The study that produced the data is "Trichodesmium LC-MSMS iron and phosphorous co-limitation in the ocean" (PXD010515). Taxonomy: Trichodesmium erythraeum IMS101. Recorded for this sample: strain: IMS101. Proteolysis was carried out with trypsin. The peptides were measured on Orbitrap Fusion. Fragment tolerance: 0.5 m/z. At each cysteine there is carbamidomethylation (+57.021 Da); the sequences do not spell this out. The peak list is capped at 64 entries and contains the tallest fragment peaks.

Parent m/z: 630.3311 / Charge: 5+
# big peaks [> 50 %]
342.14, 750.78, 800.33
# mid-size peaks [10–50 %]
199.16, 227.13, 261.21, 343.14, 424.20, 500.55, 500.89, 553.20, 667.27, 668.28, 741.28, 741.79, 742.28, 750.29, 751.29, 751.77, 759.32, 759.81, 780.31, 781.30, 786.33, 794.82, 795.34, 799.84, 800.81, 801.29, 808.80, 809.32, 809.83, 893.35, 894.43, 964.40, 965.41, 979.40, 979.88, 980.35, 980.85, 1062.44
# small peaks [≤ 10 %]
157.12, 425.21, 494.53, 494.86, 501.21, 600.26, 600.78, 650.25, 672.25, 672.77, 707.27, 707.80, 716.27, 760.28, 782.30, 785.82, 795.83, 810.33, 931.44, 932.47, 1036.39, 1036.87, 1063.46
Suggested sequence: RLPNTHLVMHGSSSVPEDLLAIINEYGGK
Probability: 0.99
Lower-ranked matches: nothing close
Modified residues: none | Chemical formula: C138H223N39O43S | Intensity explained: 40% | Protein match: Fructose-1,6-bisphosphate aldolase (Tery_4099, Q10XB7) | Neutral mass: 3146.619 Da | Order not shown by the fragments: R1-V8, G11-S12, P16-D18, G27-K29
Peak assignments: y(3) = 261.21; y(4) = 424.20; y(5) = 553.20; y(6) = 667.27; y(7) = 780.31; y(8) = 893.35; y(9) = 964.40; b(8) = 931.44; b(9) = 1062.44; b(10) 2+ = 600.26; b(12) 2+ = 672.77; b(13) 2+ = 716.27; b(14) 2+ = 759.81; b(15) 2+ = 809.32; b(18) 2+ = 979.88; y(6)-NH3 = 650.25; b(14)-H2O 2+ = 750.29; b(15)-H2O 2+ = 799.84; y(4) M+1 = 425.21; y(6) M+1 = 668.28; y(7) M+1 = 781.30; y(8) M+1 = 894.43; b(8) M+1 = 932.47; b(9) M+1 = 1063.46